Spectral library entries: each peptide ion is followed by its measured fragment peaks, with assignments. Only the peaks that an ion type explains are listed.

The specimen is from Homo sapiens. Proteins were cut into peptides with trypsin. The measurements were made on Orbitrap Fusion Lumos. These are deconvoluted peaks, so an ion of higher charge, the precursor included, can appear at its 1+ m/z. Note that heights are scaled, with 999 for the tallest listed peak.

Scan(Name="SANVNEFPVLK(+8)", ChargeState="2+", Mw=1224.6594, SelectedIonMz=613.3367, msms={120.081: (48, "F immonium"), 131.082: (108, "a2"), 137.116: (31, "y1-H2O"), 155.127: (85, "y1"), 159.077: (106, "b2"), 186.124: (154, "internal-NV-CO"), 214.119: (60, "internal-NV"), 244.093: (24, "internal-NE"), 245.126: (39, "a3"), 268.211: (78, "y2"), 273.120: (213, "b3"), 285.155: (21, "internal-ANV"), 310.213: (29, "internal-PVL"), 344.194: (92, "a4"), 355.162: (24, "b4-NH3"), 372.188: (74, "b4"), 391.161: (32, "internal-NEF"), 464.333: (374, "y4"), 598.249: (21, "b6-NH3"), 604.823: (33, "precursor-NH3 2+"), 611.401: (270, "y5"), 615.276: (20, "b6"), 722.431: (20, "y6-H2O"), 740.444: (186, "y6"), 837.459: (62, "y7-NH3"), 854.486: (999, "y7"), 953.555: (300, "y8"), 1050.572: (64, "y9-NH3"), 1067.598: (205, "y9")})
Confidence: 99%

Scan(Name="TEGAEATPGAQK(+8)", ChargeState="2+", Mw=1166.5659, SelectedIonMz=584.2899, msms={137.117: (64, "y1-H2O"), 203.103: (285, "a2"), 213.087: (22, "b2-H2O"), 231.097: (305, "b2"), 288.119: (171, "b3"), 359.158: (31, "b4"), 508.298: (462, "y5"), 541.225: (43, "b6-H2O"), 609.345: (162, "y6"), 680.381: (246, "y7"), 791.420: (42, "y8-H2O"), 809.425: (246, "y8"), 880.463: (70, "y9"), 919.469: (47, "y10-H2O"), 937.484: (999, "y10")})
Confidence: 99%

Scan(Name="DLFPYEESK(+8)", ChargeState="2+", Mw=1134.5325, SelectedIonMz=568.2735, msms={120.081: (343, "F immonium"), 136.076: (127, "Y immonium"), 137.117: (161, "y1-H2O"), 155.127: (71, "y1"), 201.124: (315, "a2"), 229.119: (211, "b2"), 390.167: (26, "internal-PYE"), 454.219: (58, "y7 2+"), 500.245: (51, "y4"), 519.209: (35, "internal-PYEE"), 663.306: (55, "y5"), 760.361: (999, "y6"), 907.429: (250, "y7")})
Confidence: 99%